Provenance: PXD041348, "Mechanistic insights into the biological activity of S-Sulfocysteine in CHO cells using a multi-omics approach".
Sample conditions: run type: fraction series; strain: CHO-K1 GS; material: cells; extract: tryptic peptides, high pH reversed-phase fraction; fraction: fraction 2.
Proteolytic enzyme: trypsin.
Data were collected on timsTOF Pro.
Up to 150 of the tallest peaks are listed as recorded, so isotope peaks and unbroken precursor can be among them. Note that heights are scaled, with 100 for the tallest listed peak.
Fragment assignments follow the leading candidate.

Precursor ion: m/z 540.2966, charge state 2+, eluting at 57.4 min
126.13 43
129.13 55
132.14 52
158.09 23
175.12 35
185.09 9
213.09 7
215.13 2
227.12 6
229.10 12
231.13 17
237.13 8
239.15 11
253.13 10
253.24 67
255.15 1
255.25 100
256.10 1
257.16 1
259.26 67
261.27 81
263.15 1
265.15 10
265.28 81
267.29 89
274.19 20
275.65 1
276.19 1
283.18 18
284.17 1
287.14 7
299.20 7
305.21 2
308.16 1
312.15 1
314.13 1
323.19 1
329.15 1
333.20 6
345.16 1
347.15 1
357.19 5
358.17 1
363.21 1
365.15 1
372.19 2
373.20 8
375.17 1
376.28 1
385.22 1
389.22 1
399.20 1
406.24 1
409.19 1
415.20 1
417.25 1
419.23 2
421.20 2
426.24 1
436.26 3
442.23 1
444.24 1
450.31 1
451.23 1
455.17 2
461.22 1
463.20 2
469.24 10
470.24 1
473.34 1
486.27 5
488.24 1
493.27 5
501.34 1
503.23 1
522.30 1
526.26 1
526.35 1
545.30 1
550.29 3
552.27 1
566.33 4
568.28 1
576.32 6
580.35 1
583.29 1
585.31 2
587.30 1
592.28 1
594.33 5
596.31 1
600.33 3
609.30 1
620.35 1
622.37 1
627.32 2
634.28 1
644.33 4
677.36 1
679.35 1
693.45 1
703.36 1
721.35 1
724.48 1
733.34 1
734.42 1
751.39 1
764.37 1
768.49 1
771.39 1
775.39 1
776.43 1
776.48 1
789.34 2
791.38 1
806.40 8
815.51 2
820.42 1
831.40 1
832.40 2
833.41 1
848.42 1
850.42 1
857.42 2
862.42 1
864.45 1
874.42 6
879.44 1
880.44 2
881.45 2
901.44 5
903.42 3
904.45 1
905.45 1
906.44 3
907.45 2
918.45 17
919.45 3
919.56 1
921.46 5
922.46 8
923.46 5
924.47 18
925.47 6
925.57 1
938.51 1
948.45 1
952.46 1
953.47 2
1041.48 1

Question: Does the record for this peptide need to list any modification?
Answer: Yes - a TMTpro tag on the N-terminus.

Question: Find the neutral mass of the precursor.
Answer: The expression (m/z − 1.00728) × 2 evaluates to 1078.579 Da.

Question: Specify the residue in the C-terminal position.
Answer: R (arginine).

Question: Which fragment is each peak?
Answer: y1 at 175.12; y2 at 274.19; y3 at 389.22; y4 at 486.27; y5 at 587.30; y6 at 644.33; b1 at 436.26; b2 at 493.27; b3 at 594.33; b5 at 806.40; y1-NH3 at 158.09; y2-NH3 at 257.16; y3-NH3 at 372.19; y4-NH3 at 469.24; y6-NH3 at 627.32; b3-H2O at 576.32; a3 at 566.33; whole tag at 305.21; reporter ion at 126.13; reporter ion at 129.13; reporter ion at 132.14; y4-NH3+i at 470.24

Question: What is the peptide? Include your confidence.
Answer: [TMTpro]-MGTPDVR 99%

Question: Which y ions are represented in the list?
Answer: y1, y2, y3, y4, y5 and y6.

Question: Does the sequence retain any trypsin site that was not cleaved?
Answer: Zero missed sites.